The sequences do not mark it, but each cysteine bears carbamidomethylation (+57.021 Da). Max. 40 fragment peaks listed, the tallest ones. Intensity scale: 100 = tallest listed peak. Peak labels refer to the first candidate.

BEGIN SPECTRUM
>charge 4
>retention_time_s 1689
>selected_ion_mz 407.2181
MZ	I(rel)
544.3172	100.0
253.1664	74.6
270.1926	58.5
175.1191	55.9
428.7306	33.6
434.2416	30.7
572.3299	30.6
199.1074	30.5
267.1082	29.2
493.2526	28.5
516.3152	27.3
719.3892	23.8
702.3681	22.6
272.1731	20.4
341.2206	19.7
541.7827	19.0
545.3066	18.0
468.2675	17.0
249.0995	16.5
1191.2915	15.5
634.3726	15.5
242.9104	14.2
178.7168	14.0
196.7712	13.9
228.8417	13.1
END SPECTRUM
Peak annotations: 175.1191 [y1] | 272.1731 [y2] | 572.3299 [y5] | 719.3892 [y6] | 428.7306 [y7^2] | 493.2526 [y8^2] | 541.7827 [y9^2] | 270.1926 [b2] | 544.3172 [b4] | 468.2675 [y4-17] | 702.3681 [y6-17] | 253.1664 [b2-17] | 516.3152 [a4] | 249.0995 [int EH-18] | 267.1082 [int EH]
Candidate: IRHHPEHFSGRPR
Confidence in the match: 0.99
Alternative assignments: none close
Modified residues: none; Chemical formula: C71H108N28O17; Calculated monoisotopic mass: 1624.8447 Da; Mass error: -0.9 ppm; Intensity explained: 75%; Bonds covered: 8 of 12; From protein: Fibronectin (FN1, P02751); Residues: 1481-1493; Protein's organism: Homo sapiens; Precursor neutral mass: 1624.843 Da

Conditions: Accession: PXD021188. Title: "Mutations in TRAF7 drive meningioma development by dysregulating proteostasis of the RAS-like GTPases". In terms of species, the sample is from Homo sapiens. Recorded for this sample: material: primary meningeal cells; extract: tryptic digest, total proteome. The enzyme used for digestion was trypsin. Instrument used: Q Exactive HF.